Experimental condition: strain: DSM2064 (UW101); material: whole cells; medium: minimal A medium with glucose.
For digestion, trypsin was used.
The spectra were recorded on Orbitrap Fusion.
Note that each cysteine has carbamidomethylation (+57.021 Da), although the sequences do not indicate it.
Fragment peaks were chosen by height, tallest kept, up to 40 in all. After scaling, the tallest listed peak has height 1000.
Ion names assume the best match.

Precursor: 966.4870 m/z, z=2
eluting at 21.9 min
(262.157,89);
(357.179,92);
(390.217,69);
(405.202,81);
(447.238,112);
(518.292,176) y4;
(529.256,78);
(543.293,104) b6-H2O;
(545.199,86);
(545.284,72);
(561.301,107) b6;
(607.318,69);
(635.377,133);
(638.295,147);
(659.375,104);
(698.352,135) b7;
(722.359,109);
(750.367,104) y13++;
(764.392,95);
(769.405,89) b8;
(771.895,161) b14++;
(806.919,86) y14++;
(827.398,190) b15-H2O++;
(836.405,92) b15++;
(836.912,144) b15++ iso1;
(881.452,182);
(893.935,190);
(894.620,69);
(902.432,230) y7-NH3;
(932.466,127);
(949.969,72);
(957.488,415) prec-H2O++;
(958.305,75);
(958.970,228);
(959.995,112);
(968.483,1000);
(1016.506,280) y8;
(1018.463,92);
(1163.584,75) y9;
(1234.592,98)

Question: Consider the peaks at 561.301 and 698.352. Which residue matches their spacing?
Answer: The difference is 137.051, which corresponds to histidine (H), residue mass 137.059.

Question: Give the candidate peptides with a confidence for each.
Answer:
1) ATFLGAHAFPTHYKENK - 99%

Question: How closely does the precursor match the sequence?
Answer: That is an error of -4.9 ppm, since the calculated m/z is 966.4918.

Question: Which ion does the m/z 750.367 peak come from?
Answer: The peak at m/z 750.367 is the ion y13++, which here means the last 13 residues (GAHAFPTHYKENK), charge 2+.

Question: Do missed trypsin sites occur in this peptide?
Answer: Yes, 1: after K14.